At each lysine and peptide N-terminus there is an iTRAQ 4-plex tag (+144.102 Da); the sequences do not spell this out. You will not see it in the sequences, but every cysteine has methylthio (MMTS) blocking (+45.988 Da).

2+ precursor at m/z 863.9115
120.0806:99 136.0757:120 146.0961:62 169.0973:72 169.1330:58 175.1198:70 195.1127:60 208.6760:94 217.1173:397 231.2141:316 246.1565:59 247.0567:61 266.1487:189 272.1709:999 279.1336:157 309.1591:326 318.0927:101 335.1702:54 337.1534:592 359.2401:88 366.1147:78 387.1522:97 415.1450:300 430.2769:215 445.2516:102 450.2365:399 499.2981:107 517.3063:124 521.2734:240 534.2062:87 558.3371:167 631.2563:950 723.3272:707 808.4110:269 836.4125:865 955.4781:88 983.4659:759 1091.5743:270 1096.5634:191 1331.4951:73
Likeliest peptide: TLASCGLFIPPACPT (confidence 99%)
Formula: C73[13C]3H123N16[15N]O20S4; Calculated monoisotopic mass: 1725.8084 Da; Matched intensity: 50%; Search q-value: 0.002; From protein: Bifunctional inhibitor/plant lipid transfer protein/seed storage helical domain-containing protein (TRITD_2Bv1G246800, A0A9R1Q2N7); Neutral mass: 1725.808 Da; Specificity: one end was not made by the enzyme; Residues the ladder does not order: C5-G6, F8-I9, P11-A12, P14-T15
Fragment matches:
y6 631.2563
b7 836.4125
b6 723.3272
y2 217.1173
internal-PPAC 415.1450
a7 808.4110
b3 430.2769
b9 1096.5634
internal-PPA 266.1487
b4 517.3063
b4-H2O 499.2981
internal-PAC 318.0927
F immonium 120.0806
b2 359.2401
y5 534.2062
y3 366.1147
internal-PA 169.0973
internal-CP 247.0567
internal-PP 195.1127
b1 246.1565

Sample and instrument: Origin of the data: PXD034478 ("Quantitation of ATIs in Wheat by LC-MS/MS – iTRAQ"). Organisms in this study: Triticum aestivum and Triticum turgidum subsp. durum. Protein digestion was performed with trypsin. MS/MS acquired on Q Exactive HF.